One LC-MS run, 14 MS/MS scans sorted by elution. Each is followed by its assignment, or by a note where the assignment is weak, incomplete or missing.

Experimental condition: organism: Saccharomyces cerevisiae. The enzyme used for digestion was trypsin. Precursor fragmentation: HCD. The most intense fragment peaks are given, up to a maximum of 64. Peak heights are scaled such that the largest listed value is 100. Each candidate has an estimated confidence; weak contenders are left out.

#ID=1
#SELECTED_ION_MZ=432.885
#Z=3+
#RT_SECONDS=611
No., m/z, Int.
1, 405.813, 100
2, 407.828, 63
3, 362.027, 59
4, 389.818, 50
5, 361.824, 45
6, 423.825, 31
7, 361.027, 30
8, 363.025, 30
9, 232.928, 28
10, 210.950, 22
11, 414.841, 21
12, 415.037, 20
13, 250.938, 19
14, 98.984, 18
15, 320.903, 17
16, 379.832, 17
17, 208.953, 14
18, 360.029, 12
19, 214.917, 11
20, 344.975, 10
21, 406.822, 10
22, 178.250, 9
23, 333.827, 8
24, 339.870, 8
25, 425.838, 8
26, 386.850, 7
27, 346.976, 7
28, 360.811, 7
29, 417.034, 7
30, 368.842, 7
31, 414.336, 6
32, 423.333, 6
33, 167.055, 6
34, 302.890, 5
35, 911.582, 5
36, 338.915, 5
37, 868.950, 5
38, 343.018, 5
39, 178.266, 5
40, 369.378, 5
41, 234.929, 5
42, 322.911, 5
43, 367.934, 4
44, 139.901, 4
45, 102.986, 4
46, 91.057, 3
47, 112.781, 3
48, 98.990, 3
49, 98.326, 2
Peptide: no peptide assigned
Measured neutral mass: 1295.633 Da

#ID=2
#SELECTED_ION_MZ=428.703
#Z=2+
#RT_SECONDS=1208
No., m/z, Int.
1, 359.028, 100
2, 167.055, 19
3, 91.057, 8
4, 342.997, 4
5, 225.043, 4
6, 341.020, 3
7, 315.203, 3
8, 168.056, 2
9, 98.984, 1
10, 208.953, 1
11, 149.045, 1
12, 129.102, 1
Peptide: none found
Measured neutral mass: 855.391 Da

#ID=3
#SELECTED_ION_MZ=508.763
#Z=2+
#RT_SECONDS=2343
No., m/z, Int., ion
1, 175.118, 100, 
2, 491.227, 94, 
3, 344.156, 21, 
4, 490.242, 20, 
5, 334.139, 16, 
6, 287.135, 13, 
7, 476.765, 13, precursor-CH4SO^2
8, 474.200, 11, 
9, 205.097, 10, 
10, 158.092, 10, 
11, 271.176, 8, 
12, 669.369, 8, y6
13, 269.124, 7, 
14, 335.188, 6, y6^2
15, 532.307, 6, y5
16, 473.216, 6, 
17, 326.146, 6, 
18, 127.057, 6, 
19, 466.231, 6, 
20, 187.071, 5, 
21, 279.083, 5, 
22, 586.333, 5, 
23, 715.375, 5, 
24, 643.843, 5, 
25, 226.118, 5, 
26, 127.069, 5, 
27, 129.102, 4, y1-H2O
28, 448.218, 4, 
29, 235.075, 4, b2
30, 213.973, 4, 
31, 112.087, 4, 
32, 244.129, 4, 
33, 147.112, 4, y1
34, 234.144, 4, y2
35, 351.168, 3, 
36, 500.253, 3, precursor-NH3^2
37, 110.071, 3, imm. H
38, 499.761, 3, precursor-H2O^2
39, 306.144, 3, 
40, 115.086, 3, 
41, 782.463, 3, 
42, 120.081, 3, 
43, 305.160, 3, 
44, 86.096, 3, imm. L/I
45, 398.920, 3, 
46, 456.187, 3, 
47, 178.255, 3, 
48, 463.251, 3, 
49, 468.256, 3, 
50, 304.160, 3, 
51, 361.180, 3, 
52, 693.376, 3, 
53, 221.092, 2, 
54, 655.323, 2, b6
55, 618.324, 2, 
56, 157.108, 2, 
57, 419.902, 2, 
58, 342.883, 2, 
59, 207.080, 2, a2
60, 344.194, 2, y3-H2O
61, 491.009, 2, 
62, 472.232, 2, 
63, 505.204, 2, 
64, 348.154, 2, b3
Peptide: M[Oxidation]SLHAVQSK
Confidence: highly likely
Modifications: oxidation on M1
Measured neutral mass: 1015.511 Da
Stretches of unproven order: M1-S2, A5-V6

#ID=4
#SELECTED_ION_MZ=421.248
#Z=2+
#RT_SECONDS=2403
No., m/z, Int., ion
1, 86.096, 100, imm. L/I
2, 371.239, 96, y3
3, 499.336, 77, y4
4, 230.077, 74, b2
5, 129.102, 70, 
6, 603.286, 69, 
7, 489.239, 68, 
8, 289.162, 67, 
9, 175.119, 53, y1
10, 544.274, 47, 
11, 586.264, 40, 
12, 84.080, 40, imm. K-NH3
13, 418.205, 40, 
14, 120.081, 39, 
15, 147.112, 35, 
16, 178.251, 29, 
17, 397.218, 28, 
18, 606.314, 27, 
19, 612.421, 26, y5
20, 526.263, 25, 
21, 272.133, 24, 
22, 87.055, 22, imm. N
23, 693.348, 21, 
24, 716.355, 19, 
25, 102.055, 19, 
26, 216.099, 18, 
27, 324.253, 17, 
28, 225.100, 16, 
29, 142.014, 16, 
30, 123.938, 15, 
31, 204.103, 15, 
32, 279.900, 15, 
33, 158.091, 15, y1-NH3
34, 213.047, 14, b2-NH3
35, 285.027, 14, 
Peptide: DNIKPVR
Confidence: more likely than not
Measured neutral mass: 840.481 Da
Another precursor seems to contribute: KANTEINAENR, 3+, precursor 420.55. Ions: y2 289.16, y3 418.21, y4 489.24, b5 544.27, y5 603.29

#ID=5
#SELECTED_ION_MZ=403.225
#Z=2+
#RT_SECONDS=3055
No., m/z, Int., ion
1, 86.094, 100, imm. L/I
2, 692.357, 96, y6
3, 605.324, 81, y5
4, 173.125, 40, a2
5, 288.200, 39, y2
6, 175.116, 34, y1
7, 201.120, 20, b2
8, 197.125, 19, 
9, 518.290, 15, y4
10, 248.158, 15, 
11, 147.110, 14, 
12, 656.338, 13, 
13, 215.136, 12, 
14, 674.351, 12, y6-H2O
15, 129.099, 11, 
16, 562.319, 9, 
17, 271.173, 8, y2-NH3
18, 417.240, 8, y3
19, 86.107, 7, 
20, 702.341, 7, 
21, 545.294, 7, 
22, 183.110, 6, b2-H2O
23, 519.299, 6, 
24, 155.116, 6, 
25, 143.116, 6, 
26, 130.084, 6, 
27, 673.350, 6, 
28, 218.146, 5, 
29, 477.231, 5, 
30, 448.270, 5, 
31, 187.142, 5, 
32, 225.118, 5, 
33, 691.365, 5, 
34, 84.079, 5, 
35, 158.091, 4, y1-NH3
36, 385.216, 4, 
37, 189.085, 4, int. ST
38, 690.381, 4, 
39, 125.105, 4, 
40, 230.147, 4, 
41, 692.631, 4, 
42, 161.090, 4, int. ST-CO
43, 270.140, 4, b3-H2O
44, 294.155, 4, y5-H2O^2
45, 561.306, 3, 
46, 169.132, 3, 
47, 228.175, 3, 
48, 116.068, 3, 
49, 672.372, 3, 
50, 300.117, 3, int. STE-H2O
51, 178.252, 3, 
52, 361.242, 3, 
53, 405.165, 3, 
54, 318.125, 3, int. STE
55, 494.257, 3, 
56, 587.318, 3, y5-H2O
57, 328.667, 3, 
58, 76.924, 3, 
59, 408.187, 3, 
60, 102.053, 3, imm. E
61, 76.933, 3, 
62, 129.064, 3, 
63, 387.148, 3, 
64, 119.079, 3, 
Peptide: LSSTEIR
Confidence: highly likely
Modifications: none
Measured neutral mass: 804.435 Da
Stretches of unproven order: none

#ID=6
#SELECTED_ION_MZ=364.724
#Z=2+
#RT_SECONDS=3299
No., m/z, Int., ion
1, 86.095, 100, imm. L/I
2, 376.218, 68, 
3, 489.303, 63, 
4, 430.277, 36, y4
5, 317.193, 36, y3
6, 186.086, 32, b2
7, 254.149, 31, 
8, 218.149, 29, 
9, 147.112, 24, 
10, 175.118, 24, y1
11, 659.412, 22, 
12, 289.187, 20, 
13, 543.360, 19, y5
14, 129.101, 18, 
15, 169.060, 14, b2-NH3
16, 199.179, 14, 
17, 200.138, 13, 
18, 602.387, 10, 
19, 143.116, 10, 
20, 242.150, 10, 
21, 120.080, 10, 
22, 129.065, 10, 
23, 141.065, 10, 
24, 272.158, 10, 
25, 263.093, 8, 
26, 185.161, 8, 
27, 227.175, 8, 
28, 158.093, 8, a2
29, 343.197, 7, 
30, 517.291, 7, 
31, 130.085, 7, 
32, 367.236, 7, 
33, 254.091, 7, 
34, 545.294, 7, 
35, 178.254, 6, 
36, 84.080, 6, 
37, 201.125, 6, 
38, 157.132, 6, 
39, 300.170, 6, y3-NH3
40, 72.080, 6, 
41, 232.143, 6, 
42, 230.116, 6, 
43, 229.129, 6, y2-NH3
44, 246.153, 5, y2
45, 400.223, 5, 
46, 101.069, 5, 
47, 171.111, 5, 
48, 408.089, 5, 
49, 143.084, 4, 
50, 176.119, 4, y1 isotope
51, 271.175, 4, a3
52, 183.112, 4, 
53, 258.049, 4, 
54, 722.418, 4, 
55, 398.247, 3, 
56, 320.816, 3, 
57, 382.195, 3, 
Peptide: ANIIAAR
Confidence: highly likely
Modifications: none
Measured neutral mass: 727.433 Da
Stretches of unproven order: A1-N2

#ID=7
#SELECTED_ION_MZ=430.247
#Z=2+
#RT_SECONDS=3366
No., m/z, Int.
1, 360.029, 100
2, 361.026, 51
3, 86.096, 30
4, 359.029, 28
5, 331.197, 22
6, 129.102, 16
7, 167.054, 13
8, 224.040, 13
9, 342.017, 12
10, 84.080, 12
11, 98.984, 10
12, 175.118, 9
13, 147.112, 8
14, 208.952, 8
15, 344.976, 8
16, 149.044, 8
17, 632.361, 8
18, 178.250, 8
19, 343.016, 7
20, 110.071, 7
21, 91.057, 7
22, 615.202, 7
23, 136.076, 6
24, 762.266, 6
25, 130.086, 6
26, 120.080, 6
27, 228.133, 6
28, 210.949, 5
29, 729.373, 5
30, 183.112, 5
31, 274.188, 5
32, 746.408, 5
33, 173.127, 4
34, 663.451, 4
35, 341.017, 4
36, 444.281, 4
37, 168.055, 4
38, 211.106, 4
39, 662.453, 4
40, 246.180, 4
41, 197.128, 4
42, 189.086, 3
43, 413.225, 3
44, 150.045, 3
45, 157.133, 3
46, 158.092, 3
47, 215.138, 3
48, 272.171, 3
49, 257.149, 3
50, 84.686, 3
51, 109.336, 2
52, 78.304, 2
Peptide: no reliable match
Measured neutral mass: 858.479 Da

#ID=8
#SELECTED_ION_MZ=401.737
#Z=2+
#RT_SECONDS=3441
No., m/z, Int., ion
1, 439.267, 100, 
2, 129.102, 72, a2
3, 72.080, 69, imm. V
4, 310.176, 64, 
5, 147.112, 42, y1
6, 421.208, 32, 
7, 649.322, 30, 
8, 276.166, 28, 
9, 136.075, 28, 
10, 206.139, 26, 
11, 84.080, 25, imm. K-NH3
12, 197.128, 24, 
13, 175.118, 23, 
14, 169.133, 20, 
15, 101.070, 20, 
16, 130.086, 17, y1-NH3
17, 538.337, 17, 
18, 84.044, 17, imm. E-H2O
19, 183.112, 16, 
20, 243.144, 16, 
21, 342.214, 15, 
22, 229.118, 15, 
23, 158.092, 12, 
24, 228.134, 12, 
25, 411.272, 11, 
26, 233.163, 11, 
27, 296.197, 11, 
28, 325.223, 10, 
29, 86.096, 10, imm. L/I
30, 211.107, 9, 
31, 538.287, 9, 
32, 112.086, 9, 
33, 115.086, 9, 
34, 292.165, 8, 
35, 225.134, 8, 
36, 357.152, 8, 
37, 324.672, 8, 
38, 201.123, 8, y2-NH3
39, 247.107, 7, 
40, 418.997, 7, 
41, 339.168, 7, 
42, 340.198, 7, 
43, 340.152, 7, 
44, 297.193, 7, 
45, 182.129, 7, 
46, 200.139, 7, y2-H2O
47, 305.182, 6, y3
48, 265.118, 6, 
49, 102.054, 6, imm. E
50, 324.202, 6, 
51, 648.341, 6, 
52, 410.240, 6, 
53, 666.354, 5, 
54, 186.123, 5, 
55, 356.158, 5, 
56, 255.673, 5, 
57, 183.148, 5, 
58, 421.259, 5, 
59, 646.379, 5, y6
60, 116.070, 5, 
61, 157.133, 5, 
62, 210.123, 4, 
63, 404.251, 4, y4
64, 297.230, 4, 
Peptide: GVEIVSAK
Confidence: more likely than not
Measured neutral mass: 801.459 Da

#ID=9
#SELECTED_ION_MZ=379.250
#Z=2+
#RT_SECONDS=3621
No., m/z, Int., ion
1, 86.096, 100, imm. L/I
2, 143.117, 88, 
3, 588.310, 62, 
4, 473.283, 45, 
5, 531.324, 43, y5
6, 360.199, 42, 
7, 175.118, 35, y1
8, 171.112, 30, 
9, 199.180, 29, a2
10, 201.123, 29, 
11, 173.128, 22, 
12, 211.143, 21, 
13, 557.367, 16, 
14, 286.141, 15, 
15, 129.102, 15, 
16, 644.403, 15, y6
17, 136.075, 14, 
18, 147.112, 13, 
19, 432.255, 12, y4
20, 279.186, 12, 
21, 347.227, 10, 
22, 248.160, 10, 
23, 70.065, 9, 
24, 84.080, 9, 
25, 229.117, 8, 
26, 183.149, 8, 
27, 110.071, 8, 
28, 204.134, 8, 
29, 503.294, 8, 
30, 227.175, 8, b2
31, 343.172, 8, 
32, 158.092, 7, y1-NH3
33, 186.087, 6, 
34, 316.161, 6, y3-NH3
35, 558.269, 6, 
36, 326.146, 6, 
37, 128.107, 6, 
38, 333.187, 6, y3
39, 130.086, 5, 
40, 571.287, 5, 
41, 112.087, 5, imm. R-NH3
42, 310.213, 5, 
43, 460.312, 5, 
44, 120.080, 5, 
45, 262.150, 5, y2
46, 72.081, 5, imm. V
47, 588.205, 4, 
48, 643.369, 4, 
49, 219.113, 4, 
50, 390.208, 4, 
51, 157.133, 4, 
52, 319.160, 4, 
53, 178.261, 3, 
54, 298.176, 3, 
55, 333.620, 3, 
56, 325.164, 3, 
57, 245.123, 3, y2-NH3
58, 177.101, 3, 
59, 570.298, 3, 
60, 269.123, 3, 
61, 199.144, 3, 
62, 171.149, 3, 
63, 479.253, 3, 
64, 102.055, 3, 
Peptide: IIVVASR
Confidence: highly likely
Modifications: none
Measured neutral mass: 756.485 Da
Stretches of unproven order: none

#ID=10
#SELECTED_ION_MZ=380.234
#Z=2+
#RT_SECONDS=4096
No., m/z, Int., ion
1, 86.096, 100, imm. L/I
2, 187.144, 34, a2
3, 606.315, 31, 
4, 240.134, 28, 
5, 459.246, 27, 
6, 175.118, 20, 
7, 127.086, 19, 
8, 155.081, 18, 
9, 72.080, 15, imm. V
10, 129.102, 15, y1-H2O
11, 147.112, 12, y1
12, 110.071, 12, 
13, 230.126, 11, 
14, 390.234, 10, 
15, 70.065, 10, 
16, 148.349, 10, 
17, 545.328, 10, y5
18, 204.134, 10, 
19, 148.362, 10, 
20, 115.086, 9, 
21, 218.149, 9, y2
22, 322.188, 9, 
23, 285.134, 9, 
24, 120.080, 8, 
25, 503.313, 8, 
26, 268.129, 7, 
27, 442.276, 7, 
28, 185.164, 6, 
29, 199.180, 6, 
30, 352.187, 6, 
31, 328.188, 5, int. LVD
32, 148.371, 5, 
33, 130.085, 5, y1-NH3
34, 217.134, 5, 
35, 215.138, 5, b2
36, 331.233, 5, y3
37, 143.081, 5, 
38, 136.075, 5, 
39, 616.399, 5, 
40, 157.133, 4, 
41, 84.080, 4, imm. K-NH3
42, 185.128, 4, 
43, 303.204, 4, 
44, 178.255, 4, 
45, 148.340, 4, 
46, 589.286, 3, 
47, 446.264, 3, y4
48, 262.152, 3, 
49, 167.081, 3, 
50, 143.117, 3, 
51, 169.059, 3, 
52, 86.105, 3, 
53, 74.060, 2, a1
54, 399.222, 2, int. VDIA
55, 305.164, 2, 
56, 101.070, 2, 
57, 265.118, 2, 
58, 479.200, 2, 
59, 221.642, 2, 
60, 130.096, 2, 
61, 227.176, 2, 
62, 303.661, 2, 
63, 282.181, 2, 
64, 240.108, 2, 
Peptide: TLVDIAK
Confidence: more likely than not
Measured neutral mass: 758.453 Da

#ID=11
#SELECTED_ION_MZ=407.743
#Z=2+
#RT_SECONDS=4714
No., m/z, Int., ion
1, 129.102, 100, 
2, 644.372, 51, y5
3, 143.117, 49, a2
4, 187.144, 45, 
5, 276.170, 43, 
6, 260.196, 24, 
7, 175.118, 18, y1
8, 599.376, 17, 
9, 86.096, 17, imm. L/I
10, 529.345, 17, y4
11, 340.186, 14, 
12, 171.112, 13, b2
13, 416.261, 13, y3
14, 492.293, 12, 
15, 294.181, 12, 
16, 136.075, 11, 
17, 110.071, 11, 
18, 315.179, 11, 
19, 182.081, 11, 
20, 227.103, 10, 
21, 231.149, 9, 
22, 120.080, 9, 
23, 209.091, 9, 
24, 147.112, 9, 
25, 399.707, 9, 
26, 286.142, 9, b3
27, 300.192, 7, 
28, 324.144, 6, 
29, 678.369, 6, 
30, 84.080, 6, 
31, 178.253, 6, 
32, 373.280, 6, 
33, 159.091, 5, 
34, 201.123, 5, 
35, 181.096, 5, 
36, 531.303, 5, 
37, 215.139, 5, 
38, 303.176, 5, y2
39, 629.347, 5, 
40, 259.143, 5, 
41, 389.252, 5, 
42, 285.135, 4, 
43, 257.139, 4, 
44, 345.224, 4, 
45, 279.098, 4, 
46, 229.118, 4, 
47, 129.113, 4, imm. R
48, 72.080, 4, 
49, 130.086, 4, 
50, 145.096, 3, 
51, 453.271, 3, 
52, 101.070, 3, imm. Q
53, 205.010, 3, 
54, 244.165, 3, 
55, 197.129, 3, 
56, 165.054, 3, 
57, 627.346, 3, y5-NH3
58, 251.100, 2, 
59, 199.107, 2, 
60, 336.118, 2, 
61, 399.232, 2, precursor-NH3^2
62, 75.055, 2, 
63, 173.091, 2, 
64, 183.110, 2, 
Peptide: GIDLLQR
Confidence: more likely than not
Measured neutral mass: 813.471 Da

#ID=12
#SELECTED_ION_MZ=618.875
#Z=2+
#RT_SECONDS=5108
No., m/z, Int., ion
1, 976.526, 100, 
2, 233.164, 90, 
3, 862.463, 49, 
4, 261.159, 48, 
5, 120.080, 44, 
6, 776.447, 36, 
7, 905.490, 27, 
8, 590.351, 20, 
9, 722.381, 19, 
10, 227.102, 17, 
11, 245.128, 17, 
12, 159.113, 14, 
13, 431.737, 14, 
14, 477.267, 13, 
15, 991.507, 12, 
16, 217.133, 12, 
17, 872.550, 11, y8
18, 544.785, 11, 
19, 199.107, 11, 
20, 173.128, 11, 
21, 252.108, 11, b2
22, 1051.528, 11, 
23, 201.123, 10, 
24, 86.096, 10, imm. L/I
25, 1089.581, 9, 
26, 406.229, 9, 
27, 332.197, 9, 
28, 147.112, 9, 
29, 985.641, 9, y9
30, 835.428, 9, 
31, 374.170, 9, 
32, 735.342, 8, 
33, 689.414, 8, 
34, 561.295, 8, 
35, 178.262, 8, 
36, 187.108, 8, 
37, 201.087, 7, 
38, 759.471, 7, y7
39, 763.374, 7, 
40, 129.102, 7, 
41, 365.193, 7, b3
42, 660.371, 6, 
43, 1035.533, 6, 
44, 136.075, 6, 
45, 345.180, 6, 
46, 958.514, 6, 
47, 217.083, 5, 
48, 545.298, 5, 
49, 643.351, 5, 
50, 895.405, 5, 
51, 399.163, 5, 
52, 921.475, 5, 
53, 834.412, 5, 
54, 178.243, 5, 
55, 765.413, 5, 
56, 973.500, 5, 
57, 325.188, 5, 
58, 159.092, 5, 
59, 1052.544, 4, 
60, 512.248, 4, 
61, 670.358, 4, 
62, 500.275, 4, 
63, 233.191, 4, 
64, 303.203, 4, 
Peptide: NHILSASLLIR
Confidence: less likely
Measured neutral mass: 1235.735 Da

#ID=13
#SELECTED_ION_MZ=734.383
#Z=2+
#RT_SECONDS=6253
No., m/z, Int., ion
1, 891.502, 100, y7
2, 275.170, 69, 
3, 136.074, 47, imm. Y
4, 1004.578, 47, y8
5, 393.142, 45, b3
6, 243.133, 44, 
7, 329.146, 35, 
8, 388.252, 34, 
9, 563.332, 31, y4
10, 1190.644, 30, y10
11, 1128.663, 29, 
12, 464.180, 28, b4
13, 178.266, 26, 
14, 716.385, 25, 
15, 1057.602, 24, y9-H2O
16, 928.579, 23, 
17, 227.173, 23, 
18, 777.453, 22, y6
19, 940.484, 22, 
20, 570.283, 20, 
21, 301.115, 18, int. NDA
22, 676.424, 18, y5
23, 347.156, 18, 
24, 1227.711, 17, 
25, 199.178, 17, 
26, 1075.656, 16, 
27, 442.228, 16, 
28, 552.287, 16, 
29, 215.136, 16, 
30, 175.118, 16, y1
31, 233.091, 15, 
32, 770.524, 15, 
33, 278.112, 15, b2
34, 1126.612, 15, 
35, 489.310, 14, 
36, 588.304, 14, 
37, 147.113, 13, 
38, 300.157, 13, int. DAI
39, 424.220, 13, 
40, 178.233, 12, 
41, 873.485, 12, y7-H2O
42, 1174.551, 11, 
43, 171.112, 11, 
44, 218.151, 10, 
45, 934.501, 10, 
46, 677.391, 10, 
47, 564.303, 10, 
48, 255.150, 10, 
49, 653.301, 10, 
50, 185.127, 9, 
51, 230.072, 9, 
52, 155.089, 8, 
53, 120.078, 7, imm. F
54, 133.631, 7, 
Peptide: YNDAINTIFQLR
Confidence: almost certain
Modifications: none
Measured neutral mass: 1466.751 Da
Stretches of unproven order: Y1-N2, F9-L11

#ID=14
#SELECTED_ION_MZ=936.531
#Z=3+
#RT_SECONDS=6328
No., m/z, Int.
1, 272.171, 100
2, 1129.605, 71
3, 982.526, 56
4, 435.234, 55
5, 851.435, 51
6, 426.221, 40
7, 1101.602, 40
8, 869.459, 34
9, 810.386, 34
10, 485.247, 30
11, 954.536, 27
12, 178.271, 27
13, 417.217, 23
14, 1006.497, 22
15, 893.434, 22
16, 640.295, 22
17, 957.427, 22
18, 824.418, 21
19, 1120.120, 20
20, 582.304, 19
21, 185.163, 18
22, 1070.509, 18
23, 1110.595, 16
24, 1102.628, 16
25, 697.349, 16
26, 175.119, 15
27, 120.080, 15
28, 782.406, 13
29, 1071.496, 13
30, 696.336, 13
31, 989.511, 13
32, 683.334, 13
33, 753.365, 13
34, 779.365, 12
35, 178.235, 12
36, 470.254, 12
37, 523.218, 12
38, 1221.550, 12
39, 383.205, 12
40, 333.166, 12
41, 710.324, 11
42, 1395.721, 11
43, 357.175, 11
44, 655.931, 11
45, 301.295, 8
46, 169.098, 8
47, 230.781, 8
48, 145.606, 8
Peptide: no reliable match
Measured neutral mass: 2806.571 Da